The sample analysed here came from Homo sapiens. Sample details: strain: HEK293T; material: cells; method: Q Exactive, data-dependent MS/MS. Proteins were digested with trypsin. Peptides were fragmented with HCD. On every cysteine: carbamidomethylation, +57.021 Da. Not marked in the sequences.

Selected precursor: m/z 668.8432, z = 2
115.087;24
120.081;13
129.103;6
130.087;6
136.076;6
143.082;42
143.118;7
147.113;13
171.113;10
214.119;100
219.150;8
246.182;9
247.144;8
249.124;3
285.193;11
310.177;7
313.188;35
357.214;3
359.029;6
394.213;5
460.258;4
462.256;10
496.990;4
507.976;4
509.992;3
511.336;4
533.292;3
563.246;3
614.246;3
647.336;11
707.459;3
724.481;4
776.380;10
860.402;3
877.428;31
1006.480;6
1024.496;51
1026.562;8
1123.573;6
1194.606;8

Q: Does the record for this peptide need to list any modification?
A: Yes, carbamylation on the N-terminus.

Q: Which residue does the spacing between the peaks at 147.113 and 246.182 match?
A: Gap 99.069: valine (V), residue mass 99.068.

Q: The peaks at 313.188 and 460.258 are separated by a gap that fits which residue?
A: gap=147.070; residue=phenylalanine (F); residue mass=147.068

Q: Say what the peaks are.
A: 115.087 (a1), 120.081 (imm F), 129.103 (y1-H2O), 130.087 (y1-NH3), 143.082 (b1), 143.118 (int(AV-CO)), 147.113 (y1), 171.113 (int(AV)), 214.119 (b2), 219.150 (int(VF-CO)), 246.182 (y2), 247.144 (int(VF)), 249.124 (int(FT)), 285.193 (a3), 313.188 (b3), 357.214 (y3-H2O), 460.258 (b4), 462.256 (y4), 533.292 (y5), 647.336 (y6), 776.380 (y7), 860.402 (y8-NH3), 877.428 (y8), 1006.480 (y9-H2O), 1024.496 (y9), 1123.573 (y10), 1194.606 (y11)

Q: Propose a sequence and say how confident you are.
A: (+43.01)-VAVFTENASEVK
Probability correct: 99%

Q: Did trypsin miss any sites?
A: None were missed.

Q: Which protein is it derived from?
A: Large ribosomal subunit protein uL1m (MRPL1, Q9BYD6), residues 157 to 168.